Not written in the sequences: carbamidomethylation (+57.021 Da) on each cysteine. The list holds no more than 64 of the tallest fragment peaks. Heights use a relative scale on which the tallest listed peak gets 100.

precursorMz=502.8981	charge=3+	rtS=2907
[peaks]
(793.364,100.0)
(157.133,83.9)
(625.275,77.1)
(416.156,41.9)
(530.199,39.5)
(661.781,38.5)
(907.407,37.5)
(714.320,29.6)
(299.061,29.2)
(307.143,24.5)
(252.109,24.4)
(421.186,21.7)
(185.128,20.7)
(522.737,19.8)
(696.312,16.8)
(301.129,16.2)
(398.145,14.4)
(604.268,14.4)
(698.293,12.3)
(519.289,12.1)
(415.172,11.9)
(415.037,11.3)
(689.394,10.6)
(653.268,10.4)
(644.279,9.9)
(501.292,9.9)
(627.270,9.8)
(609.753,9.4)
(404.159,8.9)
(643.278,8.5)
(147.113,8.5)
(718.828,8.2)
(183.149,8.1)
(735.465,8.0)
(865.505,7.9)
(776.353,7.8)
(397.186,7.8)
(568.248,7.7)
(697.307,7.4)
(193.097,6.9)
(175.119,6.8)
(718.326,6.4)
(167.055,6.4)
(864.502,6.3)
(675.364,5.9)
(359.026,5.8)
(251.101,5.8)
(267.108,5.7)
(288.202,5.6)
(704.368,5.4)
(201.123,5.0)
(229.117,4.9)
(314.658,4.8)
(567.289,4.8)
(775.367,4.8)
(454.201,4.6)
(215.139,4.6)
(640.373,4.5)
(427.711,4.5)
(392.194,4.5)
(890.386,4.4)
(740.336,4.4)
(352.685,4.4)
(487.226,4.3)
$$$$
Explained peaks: 147.113 [y1] | 157.133 [a2] | 185.128 [b2] | 201.123 [internal LD-28] | 229.117 [internal LD] | 252.109 [internal HN] | 301.129 [internal YH] | 307.143 [y2] | 397.186 [y7^2] | 404.159 [y3-17] | 415.172 [internal YHN] | 416.156 [internal DYH] | 421.186 [y3] | 487.226 [internal PAGFN] | 522.737 [y9^2] | 530.199 [internal DYHN] | 568.248 [y4] | 604.268 [y10^2] | 625.275 [y5] | 653.268 [y11-17^2] | 661.781 [y11^2] | 696.312 [y6] | 714.320 [b6] | 718.326 [y12^2] | 718.828 [y12^2 M+1] | 793.364 [y7] | 890.386 [y8-17] | 907.407 [y8]
First choice: ALDYHNPAGFNCK (high, 99%)
Modifications: only the fixed ones; Theoretical neutral mass: 1505.6721 Da; Error: +0.2 ppm; Protein match: RNA transcription, translation and transport factor protein (RTRAF, Q9Y224); Location: 8-20; Taxon: Homo sapiens

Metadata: The biological material was derived from Homo sapiens. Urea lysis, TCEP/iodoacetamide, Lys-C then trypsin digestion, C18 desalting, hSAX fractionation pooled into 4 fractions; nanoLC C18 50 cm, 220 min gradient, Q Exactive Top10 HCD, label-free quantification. Sample details: strain: NB4; material: cells; medium: RPMI-1640; method: label-free nanoLC-MS/MS, Q Exactive, Top10 HCD. MS2 fragmentation method: HCD.